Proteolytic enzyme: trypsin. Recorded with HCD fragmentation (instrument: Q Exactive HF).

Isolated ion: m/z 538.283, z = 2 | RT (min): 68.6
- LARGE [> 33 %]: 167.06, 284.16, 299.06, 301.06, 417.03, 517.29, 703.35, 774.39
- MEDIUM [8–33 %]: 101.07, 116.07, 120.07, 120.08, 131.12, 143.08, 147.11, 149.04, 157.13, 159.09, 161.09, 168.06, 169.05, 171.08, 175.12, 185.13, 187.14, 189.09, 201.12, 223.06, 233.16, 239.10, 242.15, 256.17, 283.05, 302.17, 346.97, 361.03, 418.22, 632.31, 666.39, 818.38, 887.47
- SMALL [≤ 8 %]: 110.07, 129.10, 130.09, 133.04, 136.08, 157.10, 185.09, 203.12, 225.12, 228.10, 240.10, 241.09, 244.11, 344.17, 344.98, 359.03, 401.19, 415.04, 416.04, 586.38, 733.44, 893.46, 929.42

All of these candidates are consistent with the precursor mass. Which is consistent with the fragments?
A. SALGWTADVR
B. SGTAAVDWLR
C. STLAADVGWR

Answer: C (STLAADVGWR). b and y ions matched: 1 for A, 1 for B and 9 for C.

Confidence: 0.99
Peaks accounted for: y4 at 517.29, y7 at 774.39, y6 at 703.35, b3-H2O at 284.16, b2 at 189.09, y8 at 887.47, b2-H2O at 171.08, y5 at 632.31, a2 at 161.09, y1 at 175.12, y3 at 418.22, b3 at 302.17, immonium W at 159.09, internal LAA at 256.17, y3-NH3 at 401.19, y2-NH3 at 344.17